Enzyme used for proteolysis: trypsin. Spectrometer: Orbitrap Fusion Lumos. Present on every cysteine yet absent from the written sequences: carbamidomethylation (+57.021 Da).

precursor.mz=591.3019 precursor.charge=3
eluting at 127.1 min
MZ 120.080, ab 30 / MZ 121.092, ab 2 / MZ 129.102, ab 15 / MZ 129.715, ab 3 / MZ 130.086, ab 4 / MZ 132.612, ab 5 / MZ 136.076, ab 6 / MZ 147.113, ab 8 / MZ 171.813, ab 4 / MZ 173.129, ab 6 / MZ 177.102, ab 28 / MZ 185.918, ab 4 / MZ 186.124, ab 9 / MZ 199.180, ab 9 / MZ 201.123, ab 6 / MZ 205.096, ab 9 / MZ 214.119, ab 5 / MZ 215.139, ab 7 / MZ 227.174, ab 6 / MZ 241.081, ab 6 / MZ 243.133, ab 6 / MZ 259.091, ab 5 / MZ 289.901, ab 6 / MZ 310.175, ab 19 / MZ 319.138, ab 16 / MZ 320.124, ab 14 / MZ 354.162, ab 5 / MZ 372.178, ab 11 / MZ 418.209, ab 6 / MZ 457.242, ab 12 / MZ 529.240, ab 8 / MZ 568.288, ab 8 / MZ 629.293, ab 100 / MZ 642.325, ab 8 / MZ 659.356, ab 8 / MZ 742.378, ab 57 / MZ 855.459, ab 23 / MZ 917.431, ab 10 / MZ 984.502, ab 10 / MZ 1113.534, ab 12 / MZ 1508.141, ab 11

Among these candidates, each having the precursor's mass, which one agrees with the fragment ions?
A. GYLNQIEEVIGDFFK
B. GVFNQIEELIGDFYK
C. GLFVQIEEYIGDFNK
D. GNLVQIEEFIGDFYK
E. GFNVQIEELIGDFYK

Option E. Matches (b and y ions) = 1 for A, 11 for B, 1 for C, 5 for D and 13 for E.

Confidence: confident
Peak labels: 629.293 (y5), 742.378 (y6), 120.080 (F immonium), 177.102 (a2), 855.459 (y7), 310.175 (y2), 319.138 (b3), 129.102 (y1-H2O), 320.124 (int. GDF), 457.242 (y3), 1113.534 (y9), 372.178 (int. IEE), 917.431 (b8), 984.502 (y8), 186.124 (int. NV-CO), 199.180 (int. LI-CO), 205.096 (b2), 642.325 (b6-NH3), 147.113 (y1), 659.356 (b6), 529.240 (b5-NH3), 215.139 (int. IE-CO), 243.133 (int. IE), 227.174 (int. LI), 418.209 (b4), 136.076 (Y immonium), 241.081 (int. EE-H2O), 354.162 (int. IEE-H2O), 259.091 (int. EE), 214.119 (int. NV), 130.086 (y1-NH3)